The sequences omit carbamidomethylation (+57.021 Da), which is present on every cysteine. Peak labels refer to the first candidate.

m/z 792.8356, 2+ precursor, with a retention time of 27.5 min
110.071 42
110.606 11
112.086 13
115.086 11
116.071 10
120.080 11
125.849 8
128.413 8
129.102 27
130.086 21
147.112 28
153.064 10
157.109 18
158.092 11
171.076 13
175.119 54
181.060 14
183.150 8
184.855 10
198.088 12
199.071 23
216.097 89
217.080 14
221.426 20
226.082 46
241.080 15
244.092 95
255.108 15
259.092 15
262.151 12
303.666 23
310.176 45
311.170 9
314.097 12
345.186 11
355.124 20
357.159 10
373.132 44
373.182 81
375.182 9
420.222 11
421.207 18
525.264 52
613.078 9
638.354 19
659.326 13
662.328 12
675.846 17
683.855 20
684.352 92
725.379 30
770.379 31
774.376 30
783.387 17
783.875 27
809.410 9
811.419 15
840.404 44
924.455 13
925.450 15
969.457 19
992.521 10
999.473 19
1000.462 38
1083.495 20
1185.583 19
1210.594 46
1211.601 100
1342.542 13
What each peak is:
- 147.112: y1+
- 310.176: y2+
- 525.264: y4+
- 638.354: y5+
- 725.379: y6+
- 840.404: y7+
- 969.457: y8+
- 1083.495: y9+
- 244.092: b2+
- 373.132: b3+
- 129.102: y1-H2O+
- 130.086: y1-NH3+
- 420.222: y3-H2O+
- 421.207: y3-NH3+
- 226.082: b2-H2O+
- 355.124: b3-H2O+
- 216.097: a2+
Suggested sequence: NEEENEN[Deamidated]SISQYK (confidence 99%)
Modifications: deamidation on N7 | Formula: C64H97N17O30 | Explained intensity: 36% | Backbone bonds with an ion: 10 of 12 | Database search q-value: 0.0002 | From protein: Small ribosomal subunit protein mS35 (MRPS35, P82673) | Protein's organism: Homo sapiens | Order not fixed by the main ion series: N1-E2, S10-Q11

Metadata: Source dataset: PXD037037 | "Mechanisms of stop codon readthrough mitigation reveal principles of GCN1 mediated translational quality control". The study covers Caenorhabditis elegans and Homo sapiens. The digestion used trypsin. Spectra were acquired by HCD fragmentation; the instrument was Q Exactive HF.